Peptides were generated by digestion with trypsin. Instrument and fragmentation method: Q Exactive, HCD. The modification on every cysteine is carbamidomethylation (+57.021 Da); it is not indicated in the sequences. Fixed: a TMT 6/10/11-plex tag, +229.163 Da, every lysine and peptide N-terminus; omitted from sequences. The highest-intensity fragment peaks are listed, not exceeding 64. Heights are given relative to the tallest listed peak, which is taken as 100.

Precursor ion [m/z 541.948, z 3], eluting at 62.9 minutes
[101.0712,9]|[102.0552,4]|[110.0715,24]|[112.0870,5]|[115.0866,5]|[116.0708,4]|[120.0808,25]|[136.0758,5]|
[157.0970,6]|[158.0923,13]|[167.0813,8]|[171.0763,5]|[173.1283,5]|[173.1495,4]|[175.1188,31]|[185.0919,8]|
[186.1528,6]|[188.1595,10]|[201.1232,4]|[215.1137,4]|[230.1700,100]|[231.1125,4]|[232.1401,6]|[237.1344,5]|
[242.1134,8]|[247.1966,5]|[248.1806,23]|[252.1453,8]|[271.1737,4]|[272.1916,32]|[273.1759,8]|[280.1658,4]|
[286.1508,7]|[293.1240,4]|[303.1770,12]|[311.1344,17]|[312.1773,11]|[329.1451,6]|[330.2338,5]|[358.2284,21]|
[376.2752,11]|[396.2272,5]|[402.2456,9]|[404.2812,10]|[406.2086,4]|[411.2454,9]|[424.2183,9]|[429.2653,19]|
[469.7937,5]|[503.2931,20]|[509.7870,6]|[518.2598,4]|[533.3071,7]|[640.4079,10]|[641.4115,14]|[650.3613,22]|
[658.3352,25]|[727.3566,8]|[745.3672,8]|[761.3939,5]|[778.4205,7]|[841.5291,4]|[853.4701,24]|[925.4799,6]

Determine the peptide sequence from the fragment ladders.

Precursor m/z 541.948, charge 3+, neutral mass 1622.822 Da.

The y ions, taken from the C-terminus, build up from water plus a proton (19.018):
y1 175.1188: +156.1010 = R
y2 232.1401: +57.0213 = G
y3 303.1770: +71.0369 = A
y4 402.2456: +99.0686 = V
y5 503.2931: +101.0475 = T
y6 650.3613: +147.0682 = F
y7 778.4205: +128.0592 = Q
Subtract the last y ion from the whole peptide (MH+): 845.41 = a stretch that the mass alone does not identify

b ladder, read from the N-terminal end, beginning with a proton (1.007):
b 358.2284: +357.2211 = tentatively Q, or A + G, after taking off the terminal +229.16, order unknown
b 429.2653: +71.0369 = A
b 658.3352: +229.0699 = tentatively D + N, order unknown
b 745.3672: +87.0320 = S

The complement of y 778.4205 lies 101.05 from b 745.3672: T

That gives [357.2211]A[229.0699]STQFTVAGR; these steps do not settle the rest.

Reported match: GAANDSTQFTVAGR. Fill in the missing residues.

The gap of 357.2211 is (tmt)-GA, calculated 357.222.
The gap of 229.0699 is ND, calculated 229.070.
Calculated mass 1622.822 Da; observed 1622.822 Da.

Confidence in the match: near certain, 99%
Peak assignments: immonium Q = 101.0712, immonium R-NH3 = 112.0870, immonium F = 120.0808, y1-NH3 = 158.0923, y1 = 175.1188, y2-NH3 = 215.1137, tag ion = 230.1700, y2 = 232.1401, y3-NH3 = 286.1508, y3 = 303.1770, a2 = 330.2338, b2 = 358.2284, y4 = 402.2456, b3 = 429.2653, y5 = 503.2931, y6 = 650.3613, b5 = 658.3352, b6-H2O = 727.3566, b6 = 745.3672, y7-NH3 = 761.3939, y7 = 778.4205